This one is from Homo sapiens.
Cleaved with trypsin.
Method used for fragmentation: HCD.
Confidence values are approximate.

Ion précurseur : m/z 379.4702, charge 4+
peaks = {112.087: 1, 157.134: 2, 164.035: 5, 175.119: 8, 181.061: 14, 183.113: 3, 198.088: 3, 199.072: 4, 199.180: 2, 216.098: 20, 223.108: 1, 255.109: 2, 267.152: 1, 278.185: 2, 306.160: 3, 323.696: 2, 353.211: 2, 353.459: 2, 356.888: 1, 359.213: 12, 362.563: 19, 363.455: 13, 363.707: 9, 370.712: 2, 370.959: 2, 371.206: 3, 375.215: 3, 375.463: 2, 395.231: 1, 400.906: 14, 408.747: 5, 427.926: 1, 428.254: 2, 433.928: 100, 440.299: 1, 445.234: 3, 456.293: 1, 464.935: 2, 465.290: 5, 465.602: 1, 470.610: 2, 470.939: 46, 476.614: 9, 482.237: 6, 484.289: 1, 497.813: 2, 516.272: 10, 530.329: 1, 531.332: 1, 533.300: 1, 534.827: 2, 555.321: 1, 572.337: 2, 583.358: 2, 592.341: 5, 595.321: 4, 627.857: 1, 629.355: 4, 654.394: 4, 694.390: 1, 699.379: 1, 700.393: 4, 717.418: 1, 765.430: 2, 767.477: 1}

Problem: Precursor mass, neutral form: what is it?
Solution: With 1.00728 as the proton mass, (m/z − 1.00728) × 4 = 1513.852 Da.

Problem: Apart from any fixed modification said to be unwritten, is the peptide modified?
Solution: No reportable modification.

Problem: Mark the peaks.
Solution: 175.119 (y1) | 306.160 (y2) | 533.300 (y4) | 267.152 (y4^2) | 323.696 (y5^2) | 717.418 (y6) | 359.213 (y6^2) | 408.747 (y7^2) | 465.290 (y8^2) | 362.563 (y9^3) | 400.906 (y10^3) | 433.928 (y11^3) | 476.614 (y12^3) | 216.098 (b2) | 699.379 (b6) | 445.234 (y3-NH3) | 516.272 (y4-NH3) | 629.355 (y5-NH3) | 700.393 (y6-NH3) | 534.827 (y9-NH3^2) | 592.341 (y10-NH3^2) | 198.088 (b2-H2O) | 199.072 (b2-NH3) | 375.215 (parent-NH3^4) | 371.206 (internal-VDR) | 440.299 (internal-RLVA) | 484.289 (internal-VDRL) | 112.087 (immonium R-NH3) | 375.463 (parent-NH3^4 13C)

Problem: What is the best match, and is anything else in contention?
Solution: SQVDRLVALARMR
Confidence in the match: firm

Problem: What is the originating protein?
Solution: Isochorismatase domain-containing protein 2 (ISOC2, Q96AB3), residues 140 to 152.